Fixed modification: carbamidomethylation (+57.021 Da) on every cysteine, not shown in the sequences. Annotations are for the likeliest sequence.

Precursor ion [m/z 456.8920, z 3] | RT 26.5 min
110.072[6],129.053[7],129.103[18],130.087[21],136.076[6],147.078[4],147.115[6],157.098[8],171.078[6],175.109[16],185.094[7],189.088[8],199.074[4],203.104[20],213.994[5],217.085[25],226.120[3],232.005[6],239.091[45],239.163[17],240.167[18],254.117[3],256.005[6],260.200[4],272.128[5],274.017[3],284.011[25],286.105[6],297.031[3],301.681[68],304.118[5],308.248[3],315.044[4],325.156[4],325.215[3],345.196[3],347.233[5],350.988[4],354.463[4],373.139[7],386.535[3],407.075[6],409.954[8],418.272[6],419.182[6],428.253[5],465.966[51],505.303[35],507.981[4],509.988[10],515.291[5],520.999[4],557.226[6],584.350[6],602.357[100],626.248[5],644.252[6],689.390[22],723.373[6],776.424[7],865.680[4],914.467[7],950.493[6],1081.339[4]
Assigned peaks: y1-H2O (129.103) | y1-NH3 (130.087) | y1 (147.115) | internal TS-H2O (171.078) | a2 (175.109) | b2-H2O (185.094) | internal TS (189.088) | internal SE-H2O (199.074) | b2 (203.104) | internal SE (217.085) | y2 (260.200) | b3-H2O (272.128) | internal SES-H2O (286.105) | y6²⁺ (301.681) | internal SES (304.118) | y7²⁺ (345.196) | y3 (347.233) | y4 (418.272) | b4 (419.182) | y5 (505.303) | y6-H2O (584.350) | y6 (602.357) | y7 (689.390) | y8 (776.424) | y10 (950.493)
Possible identities:
1) TTSESSSSPSASLK (very high)
Theoretical neutral mass: 1367.6416 Da
Error: +9.2 ppm
Intensity explained: 56%
Backbone bonds with an ion: 10 of 13
Source protein: Integrator complex subunit 12 (INTS12, Q96CB8)
Protein positions: 420-433
Organism: Homo sapiens
Neutral mass: 1367.654 Da
Order taken from the database: S3-E4

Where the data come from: The biological source of the sample is Homo sapiens. Proteolysis was carried out with trypsin. MS2 fragmentation method: HCD.